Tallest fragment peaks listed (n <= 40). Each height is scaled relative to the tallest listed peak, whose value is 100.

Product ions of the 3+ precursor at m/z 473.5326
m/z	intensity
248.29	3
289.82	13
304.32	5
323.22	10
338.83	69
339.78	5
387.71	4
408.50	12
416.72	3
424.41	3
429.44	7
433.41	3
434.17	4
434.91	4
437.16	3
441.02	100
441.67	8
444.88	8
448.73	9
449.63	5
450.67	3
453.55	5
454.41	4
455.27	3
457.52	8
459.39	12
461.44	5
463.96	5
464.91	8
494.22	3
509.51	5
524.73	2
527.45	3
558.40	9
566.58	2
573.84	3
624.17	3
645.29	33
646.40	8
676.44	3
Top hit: RRS(+79.97)LT(+79.97)PDEER - 0.98
Elemental formula: C50H89N19O25P2 | Calculated mass: 1417.5752 Da | Error: +0.5 ppm | Intensity explained: 61% | Backbone bonds with an ion: 2 of 9
Explained peaks:
248.29	3	b4-H3PO4²⁺
289.82	13	none
304.32	5	none
323.22	10	y5²⁺
338.83	69	b5-H3PO4²⁺
339.78	5	none
387.71	4	none
408.50	12	none
416.72	3	none
424.41	3	none
429.44	7	none
433.41	3	none
434.17	4	none
434.91	4	none
437.16	3	none
441.02	100	prec-H3PO4³⁺
441.67	8	none
444.88	8	b7-H3PO4²⁺
448.73	9	none
449.63	5	none
450.67	3	none
453.55	5	none
454.41	4	none
455.27	3	none
457.52	8	none
459.39	12	none
461.44	5	none
463.96	5	none
464.91	8	none
494.22	3	none
509.51	5	b8-H3PO4²⁺
524.73	2	none
527.45	3	none
558.40	9	b8²⁺
566.58	2	none
573.84	3	b9-H3PO4²⁺
624.17	3	none
645.29	33	y5
646.40	8	y5 iso1
676.44	3	none

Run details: Sample organism: Arabidopsis thaliana. Proteins were digested with trypsin. The mass spectrometer was LTQ Orbitrap. Fragment m/z values are accurate only to about 0.5.